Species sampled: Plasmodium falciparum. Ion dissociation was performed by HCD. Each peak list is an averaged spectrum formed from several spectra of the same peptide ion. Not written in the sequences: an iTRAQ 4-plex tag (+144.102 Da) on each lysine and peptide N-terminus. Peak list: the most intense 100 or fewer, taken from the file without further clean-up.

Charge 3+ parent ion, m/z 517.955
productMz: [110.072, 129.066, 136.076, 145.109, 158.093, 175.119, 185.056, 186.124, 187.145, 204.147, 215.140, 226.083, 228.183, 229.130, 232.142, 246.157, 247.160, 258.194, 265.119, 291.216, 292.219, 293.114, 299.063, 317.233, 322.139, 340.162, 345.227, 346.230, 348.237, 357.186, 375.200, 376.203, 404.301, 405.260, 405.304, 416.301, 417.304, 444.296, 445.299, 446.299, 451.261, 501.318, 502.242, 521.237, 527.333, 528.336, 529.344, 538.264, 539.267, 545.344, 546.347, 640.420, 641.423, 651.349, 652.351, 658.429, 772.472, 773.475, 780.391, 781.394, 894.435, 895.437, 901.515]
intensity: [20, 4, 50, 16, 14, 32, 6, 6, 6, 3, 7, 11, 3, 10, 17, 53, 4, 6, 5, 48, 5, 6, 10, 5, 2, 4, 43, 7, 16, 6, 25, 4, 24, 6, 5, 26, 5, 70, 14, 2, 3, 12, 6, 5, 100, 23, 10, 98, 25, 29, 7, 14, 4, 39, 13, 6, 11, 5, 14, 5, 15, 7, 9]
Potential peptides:
  SLVTINELYEAR [0.99]
PTMs: only the fixed ones | Theoretical neutral mass: 1550.8426 Da
Marked peaks: 136.076 imm. Y, 145.109 cleaved tag, 158.093 y1-NH3, 175.119 y1, 187.145 int TI-CO, 204.147 a1, 215.140 int TI, 229.130 y2-NH3, 232.142 b1, 246.157 y2, 247.160 y2 iso1, 265.119 int YE-CO, 293.114 int YE, 317.233 a2, 345.227 b2, 346.230 b2 iso1, 357.186 y3-H2O, 375.200 y3, 376.203 y3 iso1, 416.301 a3, 417.304 a3 iso1, 444.296 b3, 445.299 b3 iso1, 446.299 b3 iso2, 521.237 y4-NH3, 527.333 b4-H2O, 528.336 b4-H2O iso1, 529.344 b4-H2O iso2, 538.264 y4, 539.267 y4 iso1, 545.344 b4, 546.347 b4 iso1, 640.420 b5-H2O, 641.423 b5-H2O iso1, 651.349 y5, 652.351 y5 iso1, 658.429 b5, 772.472 b6, 773.475 b6 iso1, 780.391 y6, 781.394 y6 iso1, 894.435 y7, 895.437 y7 iso1, 901.515 b7